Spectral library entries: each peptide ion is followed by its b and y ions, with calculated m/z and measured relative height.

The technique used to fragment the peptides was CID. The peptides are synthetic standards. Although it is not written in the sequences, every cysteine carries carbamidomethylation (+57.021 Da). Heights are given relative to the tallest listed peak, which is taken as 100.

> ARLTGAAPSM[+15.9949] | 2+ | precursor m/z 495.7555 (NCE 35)
peak 166.05 3 y1,
peak 253.09 3 y2,
peak 341.23 2 b3,
peak 350.14 78 y3,
peak 369.72 2 b8^2,
peak 413.23 1 b9^2,
peak 421.18 20 y4,
peak 442.28 5 b4,
peak 549.23 2 y6,
peak 570.34 19 b6,
peak 641.37 100 b7,
peak 650.28 1 y7,
peak 738.43 2 b8,
peak 763.37 2 y8,
peak 825.46 6 b9

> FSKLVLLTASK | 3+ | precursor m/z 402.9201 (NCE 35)
peak 147.11 6 y1,
peak 203.62 16 y4^2,
peak 234.14 29 y2,
peak 235.11 8 b2,
peak 260.16 40 y5^2,
peak 288.18 33 b5^2,
peak 305.18 42 y3,
peak 316.70 31 y6^2,
peak 344.72 93 b6^2,
peak 363.20 7 b3,
peak 366.24 4 y7^2,
peak 406.23 5 y4,
peak 451.79 20 b8^2,
peak 476.29 9 b4,
peak 487.31 12 b9^2,
peak 519.31 100 y5,
peak 530.34 16 y10^2,
peak 530.82 13 b10^2,
peak 575.36 60 b5,
peak 632.40 21 y6,
peak 688.44 67 b6,
peak 801.52 9 b7

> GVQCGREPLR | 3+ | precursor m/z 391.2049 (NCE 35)
peak 157.10 6 b2,
peak 285.16 1 b3,
peak 364.21 2 y6^2,
peak 385.26 2 y3,
peak 444.23 8 y7^2,
peak 445.19 4 b4,
peak 499.25 1 b9^2,
peak 508.26 100 y8^2

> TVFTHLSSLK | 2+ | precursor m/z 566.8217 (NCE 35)
peak 201.12 8 b2,
peak 342.71 8 y6^2,
peak 347.23 3 y3,
peak 348.19 3 b3,
peak 393.23 3 y7^2,
peak 434.26 9 y4,
peak 449.24 4 b4,
peak 466.76 100 y8^2,
peak 516.30 6 y9^2,
peak 547.34 9 y5,
peak 586.30 2 b5,
peak 684.40 18 y6,
peak 699.38 5 b6,
peak 785.45 24 y7,
peak 786.41 12 b7,
peak 932.52 67 y8,
peak 986.53 2 b9

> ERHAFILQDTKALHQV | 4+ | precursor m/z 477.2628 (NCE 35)
peak 212.11 2 b3^2,
peak 246.14 4 y2,
peak 247.63 4 b4^2,
peak 284.17 2 y5^2,
peak 286.15 2 b2,
peak 321.16 10 b5^2,
peak 332.52 1 b8^3,
peak 348.21 3 y6^2,
peak 377.70 10 b6^2,
peak 383.20 4 y3,
peak 384.88 2 y10^3,
peak 398.74 100 y7^2,
peak 422.58 3 y11^3,
peak 423.21 9 b3,
peak 434.25 8 b7^2,
peak 456.25 2 y8^2,
peak 494.25 10 b4,
peak 495.28 4 y13^3,
peak 496.29 3 y4,
peak 498.27 9 b8^2,
peak 520.28 4 y9^2,
peak 540.97 2 y14^3,
peak 554.30 21 b14^3,
peak 555.79 48 b9^2,
peak 567.32 14 y5,
peak 576.82 16 y10^2,
peak 596.99 4 b15^3,
peak 606.31 4 b10^2,
peak 633.36 32 y11^2,
peak 641.32 9 b5,
peak 695.42 1 y6,
peak 706.90 9 y12^2,
peak 742.42 2 y13^2,
peak 754.40 10 b6,
peak 762.42 2 b13^2,
peak 796.47 1 y7,
peak 867.48 4 b7,
peak 911.49 1 y8

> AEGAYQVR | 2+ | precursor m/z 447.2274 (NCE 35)
peak 175.12 5 y1,
peak 201.09 36 b2,
peak 258.11 8 b3,
peak 274.19 7 y2,
peak 283.16 3 y4^2,
peak 329.15 17 b4,
peak 347.19 4 y6^2,
peak 402.25 14 y3,
peak 411.71 7 y7^2,
peak 492.21 4 b5,
peak 565.31 42 y4,
peak 620.27 3 b6,
peak 636.35 6 y5,
peak 693.37 100 y6,
peak 719.34 4 b7

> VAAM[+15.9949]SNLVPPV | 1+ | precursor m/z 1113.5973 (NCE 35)
peak 590.26 1 b6,
peak 638.39 1 y6,
peak 703.34 13 b7,
peak 802.41 100 b8,
peak 899.47 2 b9